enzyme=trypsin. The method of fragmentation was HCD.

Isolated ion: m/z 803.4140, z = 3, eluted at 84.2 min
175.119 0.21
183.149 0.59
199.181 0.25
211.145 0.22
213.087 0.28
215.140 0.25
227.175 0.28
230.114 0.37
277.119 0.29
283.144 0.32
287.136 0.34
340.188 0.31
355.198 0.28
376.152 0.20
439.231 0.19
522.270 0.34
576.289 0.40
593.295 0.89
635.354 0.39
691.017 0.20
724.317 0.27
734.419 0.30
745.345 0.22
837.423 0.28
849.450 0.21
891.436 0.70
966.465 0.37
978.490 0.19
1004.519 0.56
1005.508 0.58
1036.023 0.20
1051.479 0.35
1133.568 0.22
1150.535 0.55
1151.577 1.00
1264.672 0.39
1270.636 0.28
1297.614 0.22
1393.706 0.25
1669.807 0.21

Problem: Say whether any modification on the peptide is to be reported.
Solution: No, nothing to report.

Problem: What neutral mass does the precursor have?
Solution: Taking the proton mass 1.00728 off the m/z and then multiplying by 3 gives 2407.220 Da.

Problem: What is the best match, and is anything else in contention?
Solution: QTGIPIEFEEIFLSEVHYTR - very likely, 95%

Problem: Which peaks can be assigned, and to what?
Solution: 175.12 [y1]; 213.09 [b2-NH3]; 230.11 [b2]; 287.14 [b3]; 340.19 [int PIE]; 439.23 [y3]; 576.29 [y4]; 745.35 [int PIEFEE]; 891.44 [y7]; 1004.52 [y8]; 1133.57 [y9-H2O]; 1151.58 [y9]; 1264.67 [y10]; 1393.71 [y11]
Probable second peptide in the scan: DVVHALVDEGDFFEIMPDYAK [z=3] - 522.27 [b5]; 593.30 [y5]; 635.35 [b6]; 734.42 [b7]; 837.42 [y7]; 849.45 [b8]; 966.47 [y8]; 978.49 [b9]; 1150.54 [b11]; 1297.61 [b12]